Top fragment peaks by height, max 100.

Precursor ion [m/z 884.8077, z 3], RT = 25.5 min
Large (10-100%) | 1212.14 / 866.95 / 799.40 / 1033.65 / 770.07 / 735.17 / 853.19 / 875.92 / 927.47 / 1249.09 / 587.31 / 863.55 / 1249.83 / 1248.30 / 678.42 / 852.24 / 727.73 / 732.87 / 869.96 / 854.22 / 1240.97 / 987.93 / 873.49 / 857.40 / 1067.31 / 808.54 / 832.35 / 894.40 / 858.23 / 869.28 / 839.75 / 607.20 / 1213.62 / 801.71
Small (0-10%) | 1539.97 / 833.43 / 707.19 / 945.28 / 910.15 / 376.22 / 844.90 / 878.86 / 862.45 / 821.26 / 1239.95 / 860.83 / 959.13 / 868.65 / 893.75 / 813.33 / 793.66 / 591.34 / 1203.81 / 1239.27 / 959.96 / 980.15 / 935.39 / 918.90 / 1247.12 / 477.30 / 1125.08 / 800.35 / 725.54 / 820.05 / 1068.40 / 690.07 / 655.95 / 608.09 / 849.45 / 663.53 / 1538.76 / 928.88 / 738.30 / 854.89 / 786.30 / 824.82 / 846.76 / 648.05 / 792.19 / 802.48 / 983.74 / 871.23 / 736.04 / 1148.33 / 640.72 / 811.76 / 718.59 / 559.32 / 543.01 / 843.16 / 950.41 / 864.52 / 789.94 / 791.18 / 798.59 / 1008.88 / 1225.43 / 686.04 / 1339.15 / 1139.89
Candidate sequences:
* [+229.1629]-K[+229.1629]PDREEIQMSNMGSNTK[+229.1629] [very strong]
Calculated monoisotopic mass: 2651.3980 Da
Bonds covered: 11 of 16
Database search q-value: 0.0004
Order taken from the database: P2-D3, R4-E6, I7-Q8, S10-N11
Annotated peaks:
y1	376.22
y2	477.30
y3	591.34
y4	678.42
y5	735.17
y8	1067.31
y16 2+	1033.65
b1	587.31
b3	799.40
b6	1213.62
b6 2+	607.20
b8 2+	727.73
b11 2+	894.40
b13 2+	987.93
a1	559.32
y14 2+ or a4	927.47
y5 isotope	736.04
b3 isotope	800.35
y8 isotope	1068.40

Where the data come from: In terms of species, the sample is from Homo sapiens. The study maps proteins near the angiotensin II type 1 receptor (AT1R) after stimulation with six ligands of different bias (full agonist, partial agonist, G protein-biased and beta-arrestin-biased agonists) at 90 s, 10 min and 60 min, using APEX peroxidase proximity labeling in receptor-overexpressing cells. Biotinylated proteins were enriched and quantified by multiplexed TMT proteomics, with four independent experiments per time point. Sample conditions: material: cells (streptavidin-enriched proximity-labeled proteins); genotype: doxycycline-inducible AT1R-APEX overexpression; extract: biotin-streptavidin enrichment; method: TMT multiplexed labeling, Orbitrap. The proteins underwent trypsin digestion. Frag. method: CID. Fragment m/z values are accurate only to about 0.5.